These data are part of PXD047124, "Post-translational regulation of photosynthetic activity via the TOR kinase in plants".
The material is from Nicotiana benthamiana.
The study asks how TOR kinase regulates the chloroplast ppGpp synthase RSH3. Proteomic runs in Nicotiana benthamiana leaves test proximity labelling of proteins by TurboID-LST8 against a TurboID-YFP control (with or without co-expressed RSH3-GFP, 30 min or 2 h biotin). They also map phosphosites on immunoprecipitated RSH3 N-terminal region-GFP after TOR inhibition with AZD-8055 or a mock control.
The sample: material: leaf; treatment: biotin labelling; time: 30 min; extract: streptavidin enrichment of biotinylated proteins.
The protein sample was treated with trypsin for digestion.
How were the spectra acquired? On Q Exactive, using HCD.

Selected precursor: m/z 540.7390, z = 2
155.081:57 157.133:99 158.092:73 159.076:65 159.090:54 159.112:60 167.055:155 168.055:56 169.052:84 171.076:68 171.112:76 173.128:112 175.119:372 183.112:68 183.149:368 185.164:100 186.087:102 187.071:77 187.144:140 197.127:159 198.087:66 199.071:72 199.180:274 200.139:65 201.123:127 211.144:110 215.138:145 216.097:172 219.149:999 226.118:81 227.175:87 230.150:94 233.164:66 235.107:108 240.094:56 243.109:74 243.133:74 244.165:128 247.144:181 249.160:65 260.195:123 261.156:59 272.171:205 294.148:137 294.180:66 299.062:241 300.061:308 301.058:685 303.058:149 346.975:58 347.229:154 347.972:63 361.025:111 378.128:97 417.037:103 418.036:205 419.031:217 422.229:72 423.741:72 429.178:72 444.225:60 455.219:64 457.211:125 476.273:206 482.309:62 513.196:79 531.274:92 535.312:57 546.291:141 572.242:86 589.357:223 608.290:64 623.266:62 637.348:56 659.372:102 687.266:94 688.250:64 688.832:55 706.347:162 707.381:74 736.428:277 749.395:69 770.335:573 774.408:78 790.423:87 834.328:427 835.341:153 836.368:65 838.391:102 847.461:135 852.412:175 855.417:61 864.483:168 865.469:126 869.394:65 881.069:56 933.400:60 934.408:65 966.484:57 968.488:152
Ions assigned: 294.148 is y2, 457.211 is y3, 572.242 is y4, 687.266 is y5, 834.328 is y6, 933.400 is y7, 247.144 is b2, 230.150 is y2-CH4SO, 623.266 is y5-CH4SO, 770.335 is y6-CH4SO, 219.149 is a2, 934.408 is y7 iso1
Best candidate: FVFDDYM[+15.9949]K
Match confidence: 99%
Formula: C51H69N9O15S
Calculated monoisotopic mass: 1079.4634 Da
Mass error: +0.1 ppm
Intensity explained: 22%
Neutral mass: 1079.463 Da